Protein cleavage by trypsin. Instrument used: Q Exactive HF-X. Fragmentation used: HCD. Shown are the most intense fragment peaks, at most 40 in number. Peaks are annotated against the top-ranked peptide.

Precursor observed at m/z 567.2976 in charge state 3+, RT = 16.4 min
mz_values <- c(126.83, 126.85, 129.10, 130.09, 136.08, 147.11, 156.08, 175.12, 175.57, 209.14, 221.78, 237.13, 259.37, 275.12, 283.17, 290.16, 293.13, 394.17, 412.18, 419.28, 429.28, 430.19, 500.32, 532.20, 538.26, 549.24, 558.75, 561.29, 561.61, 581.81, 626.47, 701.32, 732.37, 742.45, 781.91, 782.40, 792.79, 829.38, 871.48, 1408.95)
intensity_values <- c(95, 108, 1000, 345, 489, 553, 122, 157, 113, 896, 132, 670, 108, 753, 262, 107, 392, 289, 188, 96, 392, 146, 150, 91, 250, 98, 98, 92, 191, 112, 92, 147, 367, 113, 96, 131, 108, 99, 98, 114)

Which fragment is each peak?
147.11	y1
429.28	y4
500.32	y5
742.45	y7
871.48	y8
581.81	y10^2
732.37	y13^2
781.91	y14^2
237.13	b2
538.26	b5
701.32	b6
829.38	b7
129.10	y1-H2O
130.09	y1-NH3
290.16	b3-H2O
209.14	a2
561.29	p-H2O^3
561.61	p-NH3^3
283.17	internal PGK
136.08	imm. Y

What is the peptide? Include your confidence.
{"HVATEYQENKAPGKK": "very high, 99%"}

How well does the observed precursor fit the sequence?
Using the theoretical m/z of 567.2969, one obtains an error of +1.2 ppm.

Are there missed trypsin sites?
2 skipped, after K10 and K14.